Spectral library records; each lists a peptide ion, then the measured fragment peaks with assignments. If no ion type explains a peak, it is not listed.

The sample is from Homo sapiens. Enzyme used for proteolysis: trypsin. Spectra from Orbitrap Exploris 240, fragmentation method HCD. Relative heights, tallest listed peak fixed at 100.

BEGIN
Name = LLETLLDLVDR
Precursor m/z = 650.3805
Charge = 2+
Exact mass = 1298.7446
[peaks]
mass_to_charge:158.09; abundance:33; annotation:y1-NH3
mass_to_charge:175.12; abundance:60; annotation:y1
mass_to_charge:187.14; abundance:26; annotation:internal TL-CO
mass_to_charge:197.13; abundance:15; annotation:internal TL-H2O
mass_to_charge:199.18; abundance:100; annotation:a2
mass_to_charge:215.14; abundance:33; annotation:internal TL
mass_to_charge:227.18; abundance:59; annotation:b2
mass_to_charge:243.13; abundance:16; annotation:internal LE
mass_to_charge:356.22; abundance:19; annotation:b3
mass_to_charge:502.30; abundance:31; annotation:y4
mass_to_charge:617.33; abundance:29; annotation:y5
mass_to_charge:730.41; abundance:48; annotation:y6
mass_to_charge:843.50; abundance:23; annotation:y7
mass_to_charge:927.52; abundance:16; annotation:y8-NH3
mass_to_charge:944.55; abundance:40; annotation:y8
mass_to_charge:1055.57; abundance:15; annotation:y9-H2O
mass_to_charge:1073.58; abundance:48; annotation:y9
END
Probability correct: 0.99

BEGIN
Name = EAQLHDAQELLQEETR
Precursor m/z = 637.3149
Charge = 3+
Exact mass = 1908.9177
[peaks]
mass_to_charge:173.09; abundance:8; annotation:a2
mass_to_charge:175.12; abundance:19; annotation:y1
mass_to_charge:183.08; abundance:8; annotation:b2-H2O
mass_to_charge:242.15; abundance:8; annotation:internal QL
mass_to_charge:258.11; abundance:8; annotation:internal QE
mass_to_charge:276.17; abundance:34; annotation:y2
mass_to_charge:311.14; abundance:11; annotation:b3-H2O
mass_to_charge:322.65; abundance:12; annotation:y5-H2O^2
mass_to_charge:405.21; abundance:17; annotation:y3
mass_to_charge:511.73; abundance:10; annotation:b9^2
mass_to_charge:534.25; abundance:50; annotation:y4
mass_to_charge:644.30; abundance:17; annotation:y5-H2O
mass_to_charge:645.29; abundance:29; annotation:y5-NH3
mass_to_charge:662.31; abundance:100; annotation:y5
mass_to_charge:676.31; abundance:20; annotation:b6-H2O
mass_to_charge:694.32; abundance:14; annotation:b6
mass_to_charge:747.34; abundance:20; annotation:b7-H2O
mass_to_charge:765.35; abundance:18; annotation:b7
mass_to_charge:775.39; abundance:84; annotation:y6
mass_to_charge:875.40; abundance:16; annotation:b8-H2O
mass_to_charge:888.48; abundance:21; annotation:y7
mass_to_charge:893.41; abundance:22; annotation:b8
mass_to_charge:1004.44; abundance:24; annotation:b9-H2O
mass_to_charge:1017.52; abundance:11; annotation:y8
mass_to_charge:1022.45; abundance:54; annotation:b9
mass_to_charge:1117.53; abundance:8; annotation:b10-H2O
mass_to_charge:1135.54; abundance:21; annotation:b10
END
Probability correct: 0.99